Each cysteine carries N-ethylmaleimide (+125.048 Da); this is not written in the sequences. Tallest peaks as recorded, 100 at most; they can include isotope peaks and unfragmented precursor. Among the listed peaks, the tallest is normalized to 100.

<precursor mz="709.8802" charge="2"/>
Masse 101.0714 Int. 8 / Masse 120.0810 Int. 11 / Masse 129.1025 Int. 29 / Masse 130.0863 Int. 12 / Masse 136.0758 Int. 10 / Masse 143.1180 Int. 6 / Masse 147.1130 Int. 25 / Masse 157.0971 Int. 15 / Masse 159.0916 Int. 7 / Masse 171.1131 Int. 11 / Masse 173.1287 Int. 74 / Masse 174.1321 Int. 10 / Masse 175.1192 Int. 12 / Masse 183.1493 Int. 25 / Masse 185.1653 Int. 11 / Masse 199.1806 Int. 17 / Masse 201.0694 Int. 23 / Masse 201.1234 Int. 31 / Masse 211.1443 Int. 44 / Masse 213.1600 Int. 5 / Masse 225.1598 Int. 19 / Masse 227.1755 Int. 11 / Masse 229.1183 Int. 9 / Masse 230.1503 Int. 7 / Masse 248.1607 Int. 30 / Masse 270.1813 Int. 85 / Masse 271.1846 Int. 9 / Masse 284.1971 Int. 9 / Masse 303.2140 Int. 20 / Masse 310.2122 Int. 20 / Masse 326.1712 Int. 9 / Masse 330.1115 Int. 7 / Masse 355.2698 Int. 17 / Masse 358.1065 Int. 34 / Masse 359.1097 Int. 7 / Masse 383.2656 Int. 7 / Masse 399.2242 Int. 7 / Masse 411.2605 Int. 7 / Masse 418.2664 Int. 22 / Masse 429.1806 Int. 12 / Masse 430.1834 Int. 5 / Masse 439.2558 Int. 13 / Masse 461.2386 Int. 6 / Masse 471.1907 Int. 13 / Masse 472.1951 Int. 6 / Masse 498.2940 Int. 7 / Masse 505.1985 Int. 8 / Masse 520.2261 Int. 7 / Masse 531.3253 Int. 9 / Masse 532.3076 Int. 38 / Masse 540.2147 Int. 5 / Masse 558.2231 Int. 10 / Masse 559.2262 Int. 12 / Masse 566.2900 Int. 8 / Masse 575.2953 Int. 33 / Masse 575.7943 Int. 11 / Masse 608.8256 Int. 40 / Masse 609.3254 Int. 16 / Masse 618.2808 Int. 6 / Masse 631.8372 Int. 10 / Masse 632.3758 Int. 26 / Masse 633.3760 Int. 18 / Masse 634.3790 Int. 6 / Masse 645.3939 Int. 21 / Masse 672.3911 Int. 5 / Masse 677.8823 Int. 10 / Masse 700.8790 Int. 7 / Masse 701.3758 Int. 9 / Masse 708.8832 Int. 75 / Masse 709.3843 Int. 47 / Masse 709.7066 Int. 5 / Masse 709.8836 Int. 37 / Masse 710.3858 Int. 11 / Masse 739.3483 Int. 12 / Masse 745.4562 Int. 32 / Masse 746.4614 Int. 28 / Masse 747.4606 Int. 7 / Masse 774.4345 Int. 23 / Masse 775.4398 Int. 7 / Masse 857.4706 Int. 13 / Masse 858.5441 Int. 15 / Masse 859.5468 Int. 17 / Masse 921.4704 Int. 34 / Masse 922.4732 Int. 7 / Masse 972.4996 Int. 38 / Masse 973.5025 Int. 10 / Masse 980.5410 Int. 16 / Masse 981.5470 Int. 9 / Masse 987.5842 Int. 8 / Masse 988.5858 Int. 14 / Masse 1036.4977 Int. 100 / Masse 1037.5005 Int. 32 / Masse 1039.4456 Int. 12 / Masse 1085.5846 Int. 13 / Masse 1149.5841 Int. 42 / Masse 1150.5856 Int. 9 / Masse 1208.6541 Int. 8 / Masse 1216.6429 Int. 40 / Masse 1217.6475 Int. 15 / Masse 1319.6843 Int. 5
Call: VGLLDM[Oxidation]EINGLTK
Chance of being right: 0.99
Modified residues: oxidation on M6
Formula: C61H107N15O21S
Theoretical neutral mass: 1417.7487 Da
Error: -2.0 ppm
Bonds covered: 11 of 12
Identified fragments: 129.1025 [a2], 130.0863 [y1-NH3], 147.1130 [y1], 157.0971 [b2], 230.1503 [y2-H2O], 248.1607 [y2], 270.1813 [b3], 271.1846 [b3 iso1], 284.1971 [internal-GLL], 355.2698 [a4], 383.2656 [b4], 399.2242 [internal-GLLD], 418.2664 [y4], 461.2386 [y8 2+], 498.2940 [b5], 505.1985 [internal-LDM[Oxidation]E], 532.3076 [y5], 566.2900 [y10-H2O 2+], 575.2953 [y10 2+], 575.7943 [y10 2+ iso1], 631.8372 [y11 2+], 645.3939 [y6], 677.8823 [precursor-CH4SO 2+], 700.8790 [precursor-H2O 2+], 701.3758 [precursor-NH3 2+], 709.8836 [precursor 2+], 710.3858 [precursor 2+ iso1], 774.4345 [y7], 775.4398 [y7 iso1], 857.4706 [y8-CH4SO], 921.4704 [y8], 922.4732 [y8 iso1], 972.4996 [y9-CH4SO], 973.5025 [y9-CH4SO iso1], 1036.4977 [y9], 1037.5005 [y9 iso1], 1085.5846 [y10-CH4SO], 1149.5841 [y10], 1150.5856 [y10 iso1], 1208.6541 [b12-CH4SO], 1319.6843 [y12]
Looks chimeric with: SICEILTLDRK (2+, m/z 708.38): 201.1234 [b2], 303.2140 [y2], 429.1806 [b3], 531.3253 [y4], 558.2231 [b4], 632.3758 [y5], 745.4562 [y6], 858.5441 [y7], 987.5842 [y8]

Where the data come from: Species: Drosophila melanogaster. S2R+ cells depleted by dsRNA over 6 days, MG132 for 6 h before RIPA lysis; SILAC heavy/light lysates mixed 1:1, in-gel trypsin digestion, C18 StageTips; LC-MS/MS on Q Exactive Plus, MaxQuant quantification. Sample conditions: strain: S2R+; material: cells; genotype: control knockdown (lacZ dsRNA). For digestion, trypsin was used. Data were collected with HCD fragmentation on Q Exactive Plus.